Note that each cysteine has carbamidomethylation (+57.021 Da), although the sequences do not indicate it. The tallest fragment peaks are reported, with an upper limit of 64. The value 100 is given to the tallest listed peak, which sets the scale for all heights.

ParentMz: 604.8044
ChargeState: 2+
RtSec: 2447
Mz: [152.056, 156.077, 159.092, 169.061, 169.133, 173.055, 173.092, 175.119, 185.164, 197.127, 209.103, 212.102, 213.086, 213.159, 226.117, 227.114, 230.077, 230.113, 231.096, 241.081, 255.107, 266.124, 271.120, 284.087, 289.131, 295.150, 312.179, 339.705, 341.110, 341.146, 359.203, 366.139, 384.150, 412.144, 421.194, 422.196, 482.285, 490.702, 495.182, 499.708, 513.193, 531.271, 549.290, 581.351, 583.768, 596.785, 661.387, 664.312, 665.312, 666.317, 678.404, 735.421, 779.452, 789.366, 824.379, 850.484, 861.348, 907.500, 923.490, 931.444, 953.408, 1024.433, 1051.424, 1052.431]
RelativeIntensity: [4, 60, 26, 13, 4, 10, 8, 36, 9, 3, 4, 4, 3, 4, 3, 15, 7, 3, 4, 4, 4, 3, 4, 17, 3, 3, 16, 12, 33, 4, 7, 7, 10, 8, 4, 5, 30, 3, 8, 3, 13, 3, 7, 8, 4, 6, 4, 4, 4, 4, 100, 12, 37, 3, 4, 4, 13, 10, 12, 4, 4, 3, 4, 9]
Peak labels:
169.06,b2-H2O
169.13,internal-PV-CO
173.06,internal-GD
173.09,internal-AT
175.12,y1
197.13,internal-PV
212.10,internal-GAT-H2O
230.08,internal-GDG
230.11,internal-GAT
284.09,b3-H2O
295.15,y2-NH3
312.18,y2
339.71,y6^2
341.11,b4-H2O
412.14,b5-H2O
482.29,y4
513.19,b6-H2O
531.27,y11-H2O^2
581.35,y5
661.39,y6-NH3
678.40,y6
779.45,y7
850.48,y8
907.50,y9
Call: EGDGATPVGIHR
Confidence: high
Intensity explained: 57%; Cleavages seen: 8 of 11; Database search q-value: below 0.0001; Source protein: L,D-TPase catalytic domain-containing protein (SPO3428, Q5LMY4); Location: 35-46; Taxon: Ruegeria pomeroyi; Measured neutral mass: 1207.594 Da

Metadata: The study's record names Alteromonas macleodii and Ruegeria pomeroyi DSS-3. Sample details: strain: DSS-3; material: cells; medium: acetate. Protease: trypsin. The instrument was Orbitrap Fusion.